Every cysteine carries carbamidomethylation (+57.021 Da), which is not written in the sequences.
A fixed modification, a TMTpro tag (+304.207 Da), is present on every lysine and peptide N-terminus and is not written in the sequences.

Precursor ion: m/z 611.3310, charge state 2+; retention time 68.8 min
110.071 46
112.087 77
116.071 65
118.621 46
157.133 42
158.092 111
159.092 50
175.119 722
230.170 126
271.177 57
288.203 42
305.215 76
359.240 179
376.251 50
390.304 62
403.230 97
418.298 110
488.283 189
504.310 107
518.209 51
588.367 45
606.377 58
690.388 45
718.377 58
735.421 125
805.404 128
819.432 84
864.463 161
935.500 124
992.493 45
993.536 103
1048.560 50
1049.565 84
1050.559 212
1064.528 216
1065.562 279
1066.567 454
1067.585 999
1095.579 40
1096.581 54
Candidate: AQWEVER
Conf.: very likely
PTMs: only the fixed ones; Precursor error: +0.0 ppm; Protein match: Striatin (STRN, O43815); Observed mass: 1220.647 Da; Residues the ladder does not order: V5-E6
Peak identities: 175.119: y1; 158.092: y1-NH3; 504.310: b2; 403.230: y3; 819.432: b4; 112.087: Imm-R-NH3; 305.215: cleaved tag; 376.251: b1; 159.092: Imm-W; 690.388: b3
Likely co-fragmented peptide: ISTEEAIR, 2+, precursor 611.85. Ions: 288.203: y2; 359.240: y3; 488.283: y4; 606.377: b3; 718.377: y6; 735.421: b4; 805.404: y7; 864.463: b5; 935.500: b6

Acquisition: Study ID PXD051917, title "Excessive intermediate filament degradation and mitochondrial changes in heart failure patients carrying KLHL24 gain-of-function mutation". The sample is from Homo sapiens. Protein cleavage by trypsin. Spectra from Orbitrap Exploris 480, fragmentation method HCD.